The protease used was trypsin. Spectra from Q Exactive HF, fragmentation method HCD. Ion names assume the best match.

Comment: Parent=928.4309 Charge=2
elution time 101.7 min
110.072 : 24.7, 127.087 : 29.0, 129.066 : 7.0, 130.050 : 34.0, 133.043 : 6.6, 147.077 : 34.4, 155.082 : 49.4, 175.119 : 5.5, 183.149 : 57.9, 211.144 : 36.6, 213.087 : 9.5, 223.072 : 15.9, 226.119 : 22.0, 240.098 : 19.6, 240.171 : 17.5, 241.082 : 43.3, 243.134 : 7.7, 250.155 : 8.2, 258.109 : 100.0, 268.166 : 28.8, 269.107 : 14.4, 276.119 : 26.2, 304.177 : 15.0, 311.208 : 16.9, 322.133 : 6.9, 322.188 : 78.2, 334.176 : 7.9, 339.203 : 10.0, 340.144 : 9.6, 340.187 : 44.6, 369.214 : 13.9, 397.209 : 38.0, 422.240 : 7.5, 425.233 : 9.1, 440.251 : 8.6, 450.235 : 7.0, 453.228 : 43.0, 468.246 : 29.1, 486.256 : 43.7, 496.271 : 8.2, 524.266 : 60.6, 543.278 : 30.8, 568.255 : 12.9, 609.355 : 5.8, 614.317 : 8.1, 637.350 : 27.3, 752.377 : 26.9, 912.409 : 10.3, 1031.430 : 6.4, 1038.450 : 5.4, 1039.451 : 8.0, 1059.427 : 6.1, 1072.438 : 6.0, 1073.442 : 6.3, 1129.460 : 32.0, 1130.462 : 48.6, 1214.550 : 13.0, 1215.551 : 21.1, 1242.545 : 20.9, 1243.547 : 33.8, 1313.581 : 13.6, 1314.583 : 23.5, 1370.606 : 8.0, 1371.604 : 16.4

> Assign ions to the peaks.
y2-H2O at 258.109 | b3 at 322.188 | b5 at 524.266 | internal PL-CO at 183.149 | internal GP at 155.082 | internal PLE at 340.187 | y4 at 486.256 | b4 at 453.228 | internal GPLE at 397.209 | internal PL at 211.144 | y1 at 147.077 | y1-NH3 at 130.050 | b10 at 1129.460 | y5 at 543.278 | y4-H2O at 468.246 | internal GP-CO at 127.087 | internal GPL at 268.166 | b6 at 637.350 | b7 at 752.377 | y2 at 276.119 | H immonium at 110.072 | y12-H2O at 1314.583 | internal AGP at 226.119 | b11 at 1242.545 | b3-H2O at 304.177 | internal HM at 269.107 | b12 at 1313.581 | a11 at 1214.550 | b8 at 912.409 | internal IAGP at 339.203 | internal HMA at 340.144 | a4 at 425.233 | a5 at 496.271 | y6 at 614.317 | b13 at 1370.606 | internal LE at 243.134 | y1-H2O at 129.066 | C(cam) immonium at 133.043 | b9 isotope at 1073.442 | b9 at 1072.438 | a6 at 609.355

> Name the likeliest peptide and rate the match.
AIHMALDC[+57.0215]C[+57.0215]GIAGPLEQ
Confidence: 99%

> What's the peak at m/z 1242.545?
The identity of the m/z 1242.545 peak is b11: the first 11 residues (AIHMALDCCGI), charge 1+.

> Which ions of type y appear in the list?
y1, y2, y4, y5 and y6.

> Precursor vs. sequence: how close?
Referenced to the computed m/z of 928.4286, the error is +2.5 ppm.